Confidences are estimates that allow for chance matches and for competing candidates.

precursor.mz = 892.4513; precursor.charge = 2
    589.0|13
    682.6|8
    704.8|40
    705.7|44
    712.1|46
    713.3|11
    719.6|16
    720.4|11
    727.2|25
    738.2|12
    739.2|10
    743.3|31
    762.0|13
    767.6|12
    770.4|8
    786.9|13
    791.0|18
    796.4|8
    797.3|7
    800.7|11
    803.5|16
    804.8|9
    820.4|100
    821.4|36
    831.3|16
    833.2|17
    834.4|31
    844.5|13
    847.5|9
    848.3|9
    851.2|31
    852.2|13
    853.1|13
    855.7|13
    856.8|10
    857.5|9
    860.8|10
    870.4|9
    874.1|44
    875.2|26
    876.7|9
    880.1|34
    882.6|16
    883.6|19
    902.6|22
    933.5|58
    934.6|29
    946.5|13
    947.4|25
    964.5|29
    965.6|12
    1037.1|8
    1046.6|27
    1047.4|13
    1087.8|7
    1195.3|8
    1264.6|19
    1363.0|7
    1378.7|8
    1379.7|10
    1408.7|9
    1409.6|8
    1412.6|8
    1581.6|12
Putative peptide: ELYNSMILPENYLGK (confidence 90%)
Calculated monoisotopic mass: 1782.8862 Da
Mass error: +1.0 ppm
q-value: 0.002
Ion assignments: y7 (820.4), y8 +L (933.5), y9 +I (1046.6), y11 +SM (1264.6), y12 +N (1378.7), b6 (738.2), b7 +I (851.2), b8 +L (964.5), b8-H2O (946.5), b8-NH3 (947.4), precursor-H2O^2+ (883.6), y7 13C (821.4), b7 13C (852.2), y8 13C (934.6), b8 13C (965.6), y9 13C (1047.4)

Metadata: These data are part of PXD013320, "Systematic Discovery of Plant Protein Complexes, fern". The biological material was derived from Ceratopteris richardii. Conditions of this sample: run type: fraction series; material: frond extract; extract: native extract, size exclusion chromatography. For digestion, trypsin was used. The instrument in this experiment was Orbitrap Fusion. Expect fragment mass errors of up to 0.5 m/z.